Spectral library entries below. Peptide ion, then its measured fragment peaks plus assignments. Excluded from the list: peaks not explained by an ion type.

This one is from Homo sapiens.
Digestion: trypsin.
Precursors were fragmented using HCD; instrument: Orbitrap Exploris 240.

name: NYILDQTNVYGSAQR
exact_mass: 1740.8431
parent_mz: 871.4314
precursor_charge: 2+
productMz: [175.118,250.120,278.113,391.199,518.271,681.327,780.403,894.442,995.483,1123.555,1238.573,1351.667]
rel: [0.24,0.71,0.77,0.75,0.34,0.52,0.23,0.45,0.31,0.31,0.78,1.00]
label: ["y1","a2","b2","b3","y5","y6","y7","y8","y9","y10","y11","y12"]
Chance of being right: 99%

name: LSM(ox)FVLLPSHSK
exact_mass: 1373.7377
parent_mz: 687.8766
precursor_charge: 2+
productMz: [201.125,235.074,295.110,330.149,348.158,371.207,481.211,495.223,537.273,555.288,594.288,643.378,668.370,781.456,880.528,1027.593]
rel: [0.09,0.09,0.15,0.10,0.16,0.17,0.09,0.15,0.15,0.87,0.13,1.00,0.44,0.74,0.31,0.34]
label: ["b2","internal-SM(ox)","internal-M(ox)F","b3-H2O","b3","y3","internal-SM(ox)FV","b4","y5-H2O","y5","b5","b6-CH4SO","y6","y7","y8","y9"]
Chance of being right: 99%